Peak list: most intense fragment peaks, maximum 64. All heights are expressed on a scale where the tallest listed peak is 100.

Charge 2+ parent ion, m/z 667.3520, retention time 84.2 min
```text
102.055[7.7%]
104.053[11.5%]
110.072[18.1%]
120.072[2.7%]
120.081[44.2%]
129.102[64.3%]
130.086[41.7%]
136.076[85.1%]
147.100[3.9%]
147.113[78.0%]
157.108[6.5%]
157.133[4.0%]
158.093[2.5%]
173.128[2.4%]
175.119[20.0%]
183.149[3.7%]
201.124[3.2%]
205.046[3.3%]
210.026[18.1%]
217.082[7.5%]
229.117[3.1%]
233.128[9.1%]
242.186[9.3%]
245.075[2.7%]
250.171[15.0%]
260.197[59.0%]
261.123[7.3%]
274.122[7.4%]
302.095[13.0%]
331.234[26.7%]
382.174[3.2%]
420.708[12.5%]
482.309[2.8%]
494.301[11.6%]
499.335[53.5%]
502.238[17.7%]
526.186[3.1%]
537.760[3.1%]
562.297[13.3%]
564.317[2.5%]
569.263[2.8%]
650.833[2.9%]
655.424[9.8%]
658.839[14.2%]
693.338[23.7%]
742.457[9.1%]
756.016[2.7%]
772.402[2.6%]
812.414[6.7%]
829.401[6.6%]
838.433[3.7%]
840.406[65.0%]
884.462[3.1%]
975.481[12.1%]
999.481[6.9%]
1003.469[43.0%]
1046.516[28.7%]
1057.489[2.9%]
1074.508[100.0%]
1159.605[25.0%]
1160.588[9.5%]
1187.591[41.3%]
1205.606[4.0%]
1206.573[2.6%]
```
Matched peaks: 102.06 (immonium E) | 104.05 (immonium M) | 120.08 (immonium F) | 129.10 (y1-H2O) | 130.09 (y1-NH3) | 136.08 (immonium Y) | 147.11 (y1) | 242.19 (y2-H2O) | 260.20 (y2) | 331.23 (y3) | 382.17 (internal-FYA) | 420.71 (b6²⁺) | 494.30 (y4) | 502.24 (b7²⁺) | 537.76 (b8²⁺) | 562.30 (b4) | 658.84 (precursor-NH3²⁺) | 693.34 (b5) | 772.40 (y6) | 812.41 (a6) | 840.41 (b6) | 975.48 (a7) | 1003.47 (b7) | 1046.52 (a8) | 1057.49 (b8-NH3) | 1074.51 (b8) | 1187.59 (b9)
Likeliest peptide: RYLEMFYALK
Chance of being right: 99%
PTMs: none; Elemental formula: C64H96N14O15S; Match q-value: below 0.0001; Measured neutral mass: 1332.689 Da; Order not fixed by the main ion series: R1-E4

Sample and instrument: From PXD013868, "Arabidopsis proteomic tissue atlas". The specimen is from Arabidopsis thaliana. Experimental condition: strain: Columbia-0; genotype: wild type. Cleaved with trypsin. Fragmentation was carried out by HCD, with Q Exactive HF as the instrument.